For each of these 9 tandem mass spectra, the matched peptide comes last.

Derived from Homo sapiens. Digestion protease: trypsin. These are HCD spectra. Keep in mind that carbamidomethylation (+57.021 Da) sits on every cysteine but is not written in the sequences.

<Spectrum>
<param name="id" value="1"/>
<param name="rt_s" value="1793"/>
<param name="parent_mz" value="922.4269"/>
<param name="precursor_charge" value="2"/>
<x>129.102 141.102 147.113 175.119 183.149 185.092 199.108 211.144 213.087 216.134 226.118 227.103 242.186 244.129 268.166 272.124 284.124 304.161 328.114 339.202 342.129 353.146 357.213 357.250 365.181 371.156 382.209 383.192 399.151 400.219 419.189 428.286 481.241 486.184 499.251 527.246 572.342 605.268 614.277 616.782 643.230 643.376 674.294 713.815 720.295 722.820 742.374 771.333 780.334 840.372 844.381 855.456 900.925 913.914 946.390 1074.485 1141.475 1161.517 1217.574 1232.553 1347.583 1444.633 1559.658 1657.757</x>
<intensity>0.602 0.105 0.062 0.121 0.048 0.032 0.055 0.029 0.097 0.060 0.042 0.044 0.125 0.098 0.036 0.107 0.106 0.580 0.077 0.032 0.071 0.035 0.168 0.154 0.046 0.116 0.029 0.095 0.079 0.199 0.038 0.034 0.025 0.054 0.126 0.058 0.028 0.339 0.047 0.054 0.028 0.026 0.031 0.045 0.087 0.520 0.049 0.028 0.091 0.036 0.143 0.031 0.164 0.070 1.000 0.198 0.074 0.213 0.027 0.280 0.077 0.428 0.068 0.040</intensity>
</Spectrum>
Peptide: (carb)-IKDPDASKPEDWDER
Match confidence: near certain, 99%
PTMs: carbamylation on the N-terminus
Monoisotopic mass: 1842.8384 Da
Source protein: Calreticulin (CALR, P27797)
Residues: 208-222
Marked peaks:
175.119: y1
304.161: y2
419.189: y3
605.268: y4
720.295: y5
946.390: y7
1074.485: y8
1161.517: y9
1232.553: y10
616.782: y10^2+
1347.583: y11
674.294: y11^2+
1444.633: y12
722.820: y12^2+
1559.658: y13
780.334: y13^2+
844.381: y14^2+
400.219: b3
713.815: y12-18^2+
771.333: y13-18^2+
268.166: b2-17
382.209: b3-18
383.192: b3-17
129.102: a1
913.914: parent-17^2+
185.092: internal-DP-28
199.108: internal-PE-28
213.087: internal-DP
216.134: internal-SK
227.103: internal-PE
244.129: internal-KD
284.124: internal-PDA
328.114: internal-DPD
342.129: internal-PED
371.156: internal-PDAS
399.151: internal-DPDA
499.251: internal-PDASK

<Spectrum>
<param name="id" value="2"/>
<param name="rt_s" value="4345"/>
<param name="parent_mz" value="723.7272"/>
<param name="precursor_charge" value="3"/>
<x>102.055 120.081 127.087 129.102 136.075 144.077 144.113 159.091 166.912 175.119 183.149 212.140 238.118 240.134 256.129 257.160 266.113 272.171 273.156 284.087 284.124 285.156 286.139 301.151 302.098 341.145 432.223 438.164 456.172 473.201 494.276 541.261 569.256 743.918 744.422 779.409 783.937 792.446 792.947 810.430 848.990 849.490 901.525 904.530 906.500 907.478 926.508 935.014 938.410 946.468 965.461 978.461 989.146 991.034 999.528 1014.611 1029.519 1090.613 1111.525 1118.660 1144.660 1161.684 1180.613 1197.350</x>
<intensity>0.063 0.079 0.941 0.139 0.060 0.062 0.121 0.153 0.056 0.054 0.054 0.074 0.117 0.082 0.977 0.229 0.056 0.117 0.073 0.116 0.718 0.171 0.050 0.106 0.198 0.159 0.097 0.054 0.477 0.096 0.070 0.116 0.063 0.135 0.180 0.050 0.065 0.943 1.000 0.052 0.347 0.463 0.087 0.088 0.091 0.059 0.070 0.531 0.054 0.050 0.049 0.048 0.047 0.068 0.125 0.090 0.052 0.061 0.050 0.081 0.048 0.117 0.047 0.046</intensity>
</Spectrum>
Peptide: (carb)-KEGDLPPLWWYIVTRPR
Match confidence: near certain, 98%
PTMs: carbamylation on the N-terminus
Monoisotopic mass: 2168.1531 Da
Source protein: NADH dehydrogenase [ubiquinone] 1 beta subcomplex subunit 9 (NDUFB9, Q9Y6M9)
Residues: 159-175
Marked peaks:
175.119: y1
272.171: y2
904.530: y7
1090.613: y8
743.918: y11^2+
792.446: y12^2+
848.990: y13^2+
906.500: y14^2+
935.014: y15^2+
999.528: y16^2+
301.151: b2
473.201: b4
783.937: y12-17^2+
926.508: y15-17^2+
991.034: y16-17^2+
284.124: b2-17
341.145: b3-17
456.172: b4-17
569.256: b5-17
144.113: a1
273.156: a2
284.087: internal-EGD-18
286.139: internal-GDL
302.098: internal-EGD
494.276: internal-PPLW
102.055: E immonium
136.075: Y immonium
159.091: W immonium
744.422: y11^2+ 13C
792.947: y12^2+ 13C
849.490: y13^2+ 13C

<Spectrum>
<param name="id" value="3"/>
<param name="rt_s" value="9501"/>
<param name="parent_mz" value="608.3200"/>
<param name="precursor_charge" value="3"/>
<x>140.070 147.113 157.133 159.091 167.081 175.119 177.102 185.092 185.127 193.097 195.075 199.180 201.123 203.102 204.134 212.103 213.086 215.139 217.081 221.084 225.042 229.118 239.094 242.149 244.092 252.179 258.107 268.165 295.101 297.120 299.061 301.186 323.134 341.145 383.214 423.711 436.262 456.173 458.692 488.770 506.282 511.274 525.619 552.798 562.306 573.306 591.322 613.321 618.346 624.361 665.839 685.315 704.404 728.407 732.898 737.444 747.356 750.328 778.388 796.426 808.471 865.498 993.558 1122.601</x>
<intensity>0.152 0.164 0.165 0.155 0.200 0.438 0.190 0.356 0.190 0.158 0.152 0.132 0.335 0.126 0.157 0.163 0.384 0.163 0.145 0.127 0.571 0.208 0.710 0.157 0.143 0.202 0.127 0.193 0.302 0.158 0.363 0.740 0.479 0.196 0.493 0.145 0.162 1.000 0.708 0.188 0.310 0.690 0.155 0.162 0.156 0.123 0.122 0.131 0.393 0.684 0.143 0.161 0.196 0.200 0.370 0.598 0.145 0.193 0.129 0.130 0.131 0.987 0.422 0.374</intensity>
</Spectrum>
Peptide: ETQDLIEQGALLQAHR selected as M+1
Match confidence: very likely, 90%
PTMs: none
Monoisotopic mass: 1820.9381 Da
Source protein: Exocyst complex component 3 (EXOC3, O60645)
Residues: 128-143
Marked peaks:
175.119: y1
383.214: y3
511.274: y4
624.361: y5
737.444: y6
808.471: y7
865.498: y8
993.558: y9
1122.601: y10
618.346: y11^2+
796.426: y14^2+
488.770: y9-17^2+
552.798: y10-18^2+
213.086: b2-18
341.145: b3-18
456.173: b4-18
203.102: a2
157.133: internal-AL-28
185.127: internal-AL
201.123: internal-DL-28
229.118: internal-DL
242.149: internal-LQ
244.092: internal-QD
258.107: internal-EQ

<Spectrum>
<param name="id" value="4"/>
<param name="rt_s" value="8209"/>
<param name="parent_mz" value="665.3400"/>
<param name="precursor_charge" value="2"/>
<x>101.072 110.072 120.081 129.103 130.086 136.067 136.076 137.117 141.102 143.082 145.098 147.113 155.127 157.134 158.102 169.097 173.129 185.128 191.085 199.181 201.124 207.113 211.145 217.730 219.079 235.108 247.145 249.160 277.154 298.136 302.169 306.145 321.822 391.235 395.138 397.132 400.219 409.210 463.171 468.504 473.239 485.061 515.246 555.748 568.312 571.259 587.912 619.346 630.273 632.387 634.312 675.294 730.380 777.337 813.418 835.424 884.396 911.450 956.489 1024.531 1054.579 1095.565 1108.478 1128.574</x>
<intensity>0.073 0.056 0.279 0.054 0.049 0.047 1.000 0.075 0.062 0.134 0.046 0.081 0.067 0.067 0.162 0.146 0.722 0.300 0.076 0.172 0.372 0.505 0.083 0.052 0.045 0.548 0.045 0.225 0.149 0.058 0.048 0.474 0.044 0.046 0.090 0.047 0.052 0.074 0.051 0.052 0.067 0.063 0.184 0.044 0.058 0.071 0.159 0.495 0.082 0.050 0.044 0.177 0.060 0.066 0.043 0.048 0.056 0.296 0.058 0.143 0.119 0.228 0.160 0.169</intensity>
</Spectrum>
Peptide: YAALYQ(deam)PLFDK
Match confidence: near certain, 99%
PTMs: deamidation on Q6
Monoisotopic mass: 1328.6653 Da
Source protein: Nucleosome assembly protein 1-like 4 (NAP1L4, Q99733)
Residues: 95-105
Marked peaks:
147.113: y1
409.210: y3
619.346: y5
911.450: y7
1024.531: y8
1095.565: y9
235.108: b2
306.145: b3
129.103: y1-18
130.086: y1-17
730.380: y6-18
207.113: a2
143.082: internal-AA
157.134: internal-AL-28
185.128: internal-AL
211.145: internal-PL
249.160: internal-LY-28
277.154: internal-LY
473.239: internal-PLFD
120.081: F immonium
136.076: Y immonium

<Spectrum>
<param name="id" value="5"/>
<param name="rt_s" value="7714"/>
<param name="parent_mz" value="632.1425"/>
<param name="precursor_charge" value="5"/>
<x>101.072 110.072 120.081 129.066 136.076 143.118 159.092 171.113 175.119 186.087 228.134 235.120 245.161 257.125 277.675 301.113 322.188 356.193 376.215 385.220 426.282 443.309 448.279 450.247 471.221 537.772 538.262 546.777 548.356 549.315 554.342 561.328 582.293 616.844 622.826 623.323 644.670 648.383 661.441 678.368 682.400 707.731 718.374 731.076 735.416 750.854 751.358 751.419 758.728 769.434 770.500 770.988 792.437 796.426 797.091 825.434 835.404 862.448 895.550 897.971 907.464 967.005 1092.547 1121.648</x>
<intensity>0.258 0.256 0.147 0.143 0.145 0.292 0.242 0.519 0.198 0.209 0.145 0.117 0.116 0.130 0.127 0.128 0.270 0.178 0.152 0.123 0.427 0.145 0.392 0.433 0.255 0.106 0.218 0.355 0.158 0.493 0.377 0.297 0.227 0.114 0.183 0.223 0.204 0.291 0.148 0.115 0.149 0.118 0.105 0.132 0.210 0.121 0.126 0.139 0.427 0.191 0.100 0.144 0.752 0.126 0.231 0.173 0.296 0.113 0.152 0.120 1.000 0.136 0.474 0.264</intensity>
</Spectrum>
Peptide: RLGVQQSLGWVHYMIHEPEPHILLFR selected as M+1
Match confidence: very likely, 90%
PTMs: none
Monoisotopic mass: 3154.6651 Da
Source protein: Cyclin-dependent kinases regulatory subunit 2 (CKS2, P33552)
Residues: 45-70
Marked peaks:
175.119: y1
322.188: y2
548.356: y4
661.441: y5
895.550: y7
448.279: y7^2+
1121.648: y9
561.328: y9^2+
897.971: y14^2+
644.670: y15^3+
758.728: y18^3+
796.426: y19^3+
825.434: y20^3+
426.282: b4
554.342: b5
277.675: b5^2+
682.400: b6
769.434: b7
385.220: b7^2+
616.844: y10-18^2+
751.419: b7-18
376.215: b7-18^2+
356.193: internal-VQQ
101.072: Q immonium
110.072: H immonium
120.081: F immonium
136.076: Y immonium
159.092: W immonium

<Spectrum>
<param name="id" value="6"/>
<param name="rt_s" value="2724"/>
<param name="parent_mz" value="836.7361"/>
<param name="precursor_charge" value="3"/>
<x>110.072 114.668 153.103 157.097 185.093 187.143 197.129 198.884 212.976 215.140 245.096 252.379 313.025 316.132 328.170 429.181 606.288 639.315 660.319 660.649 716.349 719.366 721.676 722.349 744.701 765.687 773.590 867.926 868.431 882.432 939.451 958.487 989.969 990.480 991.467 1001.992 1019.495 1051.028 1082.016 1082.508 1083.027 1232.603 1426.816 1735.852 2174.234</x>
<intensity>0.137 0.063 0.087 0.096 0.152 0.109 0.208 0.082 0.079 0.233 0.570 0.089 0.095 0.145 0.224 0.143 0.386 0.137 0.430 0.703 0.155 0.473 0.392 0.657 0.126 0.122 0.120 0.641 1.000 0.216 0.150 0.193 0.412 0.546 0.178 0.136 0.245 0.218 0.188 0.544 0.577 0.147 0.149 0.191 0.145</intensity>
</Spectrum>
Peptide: LTMPSPM(ox)PEYLNVHYIGESASR
Match confidence: very likely, 90%
PTMs: oxidation on M7
Monoisotopic mass: 2507.1825 Da
Source protein: Nuclear receptor subfamily 2 group C member 1 (NR2C1, P13056)
Residues: 378-399
Marked peaks:
606.288: y6
719.366: y7
882.432: y8
1019.495: y9
1232.603: y11
867.926: y15^2+
989.969: y17^2+
1082.016: y19^2+
721.676: y19^3+
215.140: b2
197.129: b2-18
328.170: b3-18
187.143: a2
316.132: internal-MPS
429.181: internal-PSPM(ox)
110.072: H immonium
868.431: y15^2+ 13C

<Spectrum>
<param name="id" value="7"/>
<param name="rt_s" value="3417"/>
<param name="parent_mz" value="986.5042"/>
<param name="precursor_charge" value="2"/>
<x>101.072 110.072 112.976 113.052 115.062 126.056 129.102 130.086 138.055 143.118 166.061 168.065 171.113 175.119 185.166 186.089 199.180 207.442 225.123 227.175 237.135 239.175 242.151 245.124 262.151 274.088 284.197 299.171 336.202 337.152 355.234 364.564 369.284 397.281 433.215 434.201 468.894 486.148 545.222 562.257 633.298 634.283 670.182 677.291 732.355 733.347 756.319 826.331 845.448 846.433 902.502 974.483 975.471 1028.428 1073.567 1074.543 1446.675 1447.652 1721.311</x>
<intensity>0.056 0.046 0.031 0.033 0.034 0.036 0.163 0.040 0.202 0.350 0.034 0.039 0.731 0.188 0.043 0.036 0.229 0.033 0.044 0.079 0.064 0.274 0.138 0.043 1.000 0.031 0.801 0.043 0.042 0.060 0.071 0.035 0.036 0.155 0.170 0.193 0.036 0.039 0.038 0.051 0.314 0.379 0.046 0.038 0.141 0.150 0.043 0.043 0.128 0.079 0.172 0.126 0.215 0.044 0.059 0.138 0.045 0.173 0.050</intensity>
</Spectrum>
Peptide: AVILQGSNDVELVAEGN(deam)SR
Match confidence: very likely, 90%
PTMs: deamidation on N17
Monoisotopic mass: 1970.9909 Da
Source protein: Collagen alpha-2(I) chain (COL1A2, P08123)
Residues: 1289-1307
Marked peaks:
175.119: y1
262.151: y2
434.201: y4
634.283: y6
733.347: y7
846.433: y8
975.471: y9
1074.543: y10
171.113: b2
284.197: b3
397.281: b4
245.124: y2-17
143.118: a2
369.284: a4
186.089: internal-QG
199.180: internal-IL-28
227.175: internal-IL
242.151: internal-LQ
299.171: internal-LQG
355.234: internal-ILQ
101.072: Q immonium

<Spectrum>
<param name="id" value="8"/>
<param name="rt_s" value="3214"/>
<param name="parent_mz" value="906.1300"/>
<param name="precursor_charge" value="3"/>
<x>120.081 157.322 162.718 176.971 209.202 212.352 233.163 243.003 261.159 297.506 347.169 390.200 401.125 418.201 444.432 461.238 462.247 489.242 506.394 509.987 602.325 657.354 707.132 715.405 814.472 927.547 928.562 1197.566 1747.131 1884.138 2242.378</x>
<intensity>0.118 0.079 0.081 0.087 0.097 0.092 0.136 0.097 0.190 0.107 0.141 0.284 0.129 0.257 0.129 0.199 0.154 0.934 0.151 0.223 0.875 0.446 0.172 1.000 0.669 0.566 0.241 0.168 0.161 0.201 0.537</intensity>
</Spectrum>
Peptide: FLEAPVSGNQQLSNDGMLVILAAGDR selected as M+1
Match confidence: very likely, 85%
Alternatives: anything else (long shot, 15%)
PTMs: none
Monoisotopic mass: 2714.3698 Da
Source protein: Cytokine-like nuclear factor N-PAC (GLYR1, Q49A26)
Residues: 382-407
Marked peaks:
347.169: y3
418.201: y4
489.242: y5
602.325: y6
715.405: y7
814.472: y8
927.547: y9
261.159: b2
390.200: b3
461.238: b4
657.354: b6
233.163: a2
120.081: F immonium

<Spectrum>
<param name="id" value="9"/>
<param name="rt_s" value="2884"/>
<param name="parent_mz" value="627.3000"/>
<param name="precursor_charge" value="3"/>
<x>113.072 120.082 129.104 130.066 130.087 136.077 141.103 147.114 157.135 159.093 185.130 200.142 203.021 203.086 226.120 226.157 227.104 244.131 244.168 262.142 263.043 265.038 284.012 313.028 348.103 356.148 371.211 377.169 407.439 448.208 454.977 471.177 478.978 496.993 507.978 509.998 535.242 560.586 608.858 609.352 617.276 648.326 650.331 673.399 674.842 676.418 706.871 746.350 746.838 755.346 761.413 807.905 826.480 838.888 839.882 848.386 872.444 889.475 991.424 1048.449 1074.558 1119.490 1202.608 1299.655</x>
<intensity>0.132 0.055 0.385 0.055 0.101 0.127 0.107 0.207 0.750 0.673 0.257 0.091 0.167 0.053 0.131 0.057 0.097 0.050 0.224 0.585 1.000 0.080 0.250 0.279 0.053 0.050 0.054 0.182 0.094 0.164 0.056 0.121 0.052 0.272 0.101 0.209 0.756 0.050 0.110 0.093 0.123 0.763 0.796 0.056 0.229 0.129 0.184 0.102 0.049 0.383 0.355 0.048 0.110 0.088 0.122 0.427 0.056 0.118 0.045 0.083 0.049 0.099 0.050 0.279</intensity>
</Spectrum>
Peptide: ALWCSEDKQ(deam)ILSADDK
Match confidence: near certain, 99%
PTMs: deamidation on Q9
Monoisotopic mass: 1878.8669 Da
Source protein: Serine-threonine kinase receptor-associated protein (STRAP, Q9Y3F4)
Residues: 149-164
Marked peaks:
147.114: y1
262.142: y2
377.169: y3
448.208: y4
535.242: y5
648.326: y6
761.413: y7
755.346: y13^2+
848.386: y14^2+
185.130: b2
371.211: b3
1119.490: b9
129.104: y1-18
130.087: y1-17
244.131: y2-18
872.444: y8-18
746.838: y13-17^2+
839.882: y14-17^2+
157.135: a2
159.093: W immonium